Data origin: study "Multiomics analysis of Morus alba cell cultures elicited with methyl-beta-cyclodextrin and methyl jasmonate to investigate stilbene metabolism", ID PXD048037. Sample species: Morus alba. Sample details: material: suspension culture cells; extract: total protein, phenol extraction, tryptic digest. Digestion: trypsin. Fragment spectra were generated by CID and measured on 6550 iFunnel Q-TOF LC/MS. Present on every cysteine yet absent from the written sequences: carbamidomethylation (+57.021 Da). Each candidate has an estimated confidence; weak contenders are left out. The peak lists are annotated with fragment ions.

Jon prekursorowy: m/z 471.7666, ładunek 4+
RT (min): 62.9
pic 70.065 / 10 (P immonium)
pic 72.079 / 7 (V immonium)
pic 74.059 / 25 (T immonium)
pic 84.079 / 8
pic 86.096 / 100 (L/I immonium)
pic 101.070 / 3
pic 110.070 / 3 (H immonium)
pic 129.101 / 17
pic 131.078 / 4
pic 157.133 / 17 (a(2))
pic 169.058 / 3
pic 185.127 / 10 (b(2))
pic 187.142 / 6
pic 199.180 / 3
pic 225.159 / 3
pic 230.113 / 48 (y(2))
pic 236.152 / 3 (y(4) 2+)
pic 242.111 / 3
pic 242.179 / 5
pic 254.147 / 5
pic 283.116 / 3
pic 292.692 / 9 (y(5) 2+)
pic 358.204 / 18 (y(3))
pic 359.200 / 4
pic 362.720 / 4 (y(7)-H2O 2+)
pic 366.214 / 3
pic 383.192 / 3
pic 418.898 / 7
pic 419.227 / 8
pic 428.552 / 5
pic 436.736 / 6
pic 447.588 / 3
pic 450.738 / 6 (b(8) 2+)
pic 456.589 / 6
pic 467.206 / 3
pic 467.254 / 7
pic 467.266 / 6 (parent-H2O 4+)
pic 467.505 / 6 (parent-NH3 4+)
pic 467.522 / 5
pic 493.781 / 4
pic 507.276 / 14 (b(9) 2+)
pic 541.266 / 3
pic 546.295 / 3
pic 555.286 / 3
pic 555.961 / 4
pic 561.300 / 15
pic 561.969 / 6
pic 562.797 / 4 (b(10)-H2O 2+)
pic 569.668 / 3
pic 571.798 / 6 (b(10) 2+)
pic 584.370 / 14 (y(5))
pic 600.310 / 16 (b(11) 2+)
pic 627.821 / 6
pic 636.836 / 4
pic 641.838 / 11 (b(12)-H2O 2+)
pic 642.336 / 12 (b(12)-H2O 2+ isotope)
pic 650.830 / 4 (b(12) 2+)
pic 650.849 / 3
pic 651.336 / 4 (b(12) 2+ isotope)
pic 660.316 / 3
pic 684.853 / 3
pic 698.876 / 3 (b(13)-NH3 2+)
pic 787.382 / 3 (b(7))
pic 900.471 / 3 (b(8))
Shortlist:
1. ALNDHHVLLEGTLLKPN, near certain
PTMs: none | Formula: C84H138N24O25 | Monoisotopic mass: 1883.0265 Da | Precursor error: +5.7 ppm | Intensity explained: 67% | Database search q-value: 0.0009 | Measured neutral mass: 1883.037 Da | Peptide ends: one end was not made by the enzyme | Order taken from the database: A1-L2, N3-V7, P16-N17